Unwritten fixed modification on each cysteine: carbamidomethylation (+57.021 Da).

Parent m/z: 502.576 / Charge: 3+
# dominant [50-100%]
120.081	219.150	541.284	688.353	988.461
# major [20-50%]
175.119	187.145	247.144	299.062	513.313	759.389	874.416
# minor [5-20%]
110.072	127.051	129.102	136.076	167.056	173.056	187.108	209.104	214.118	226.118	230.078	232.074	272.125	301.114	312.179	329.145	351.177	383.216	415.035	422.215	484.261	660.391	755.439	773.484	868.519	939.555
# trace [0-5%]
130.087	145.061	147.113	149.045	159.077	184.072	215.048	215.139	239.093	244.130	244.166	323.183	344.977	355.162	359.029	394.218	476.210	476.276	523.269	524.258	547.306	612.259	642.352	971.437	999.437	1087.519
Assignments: 175.119 (y(1) +R), 312.179 (y(2) +H), 383.216 (y(3) +A), 484.261 (y(4) +T), 541.284 (y(5) +G), 688.353 (y(6) +F), 759.389 (y(7) +A), 874.416 (y(8) +D), 988.461 (y(9) +N), 1087.519 (y(10) +V), 173.056 (b(2) +GD), 272.125 (b(3) +V), 523.269 (y(5)-H2O), 524.258 (y(5)-NH3), 971.437 (y(9)-NH3), 145.061 (a(2)), 244.130 (a(3)), 159.077 (int GT), 209.104 (int AH), 214.118 (int VN), 219.150 (int VF-CO), 230.078 (int ND), 247.144 (int VF), 301.114 (int NDA), 329.145 (int VND), 110.072 (Imm-H), 120.081 (Imm-F)
Suggested sequence: GDVFVNDAFGTAHR (99%)
Molecular formula: C66H96N20O21 | Calculated mass: 1504.7059 Da | Neutral mass: 1504.706 Da | Cleavage: one end was not made by the enzyme | Residues the ladder does not order: G1-D2

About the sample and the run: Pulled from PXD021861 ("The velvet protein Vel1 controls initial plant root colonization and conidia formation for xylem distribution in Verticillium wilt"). Species of origin: Verticillium dahliae JR2. Recorded for this sample: strain: JR2; material: mycelium; medium: potato dextrose medium; time: 72 h growth; extract: GFP-Trap affinity pull-down. The proteins had been digested by trypsin. Source instrument: Q Exactive HF. Peaks come from MaxQuant's processed lists, in which most multiply charged fragments are given as 1+.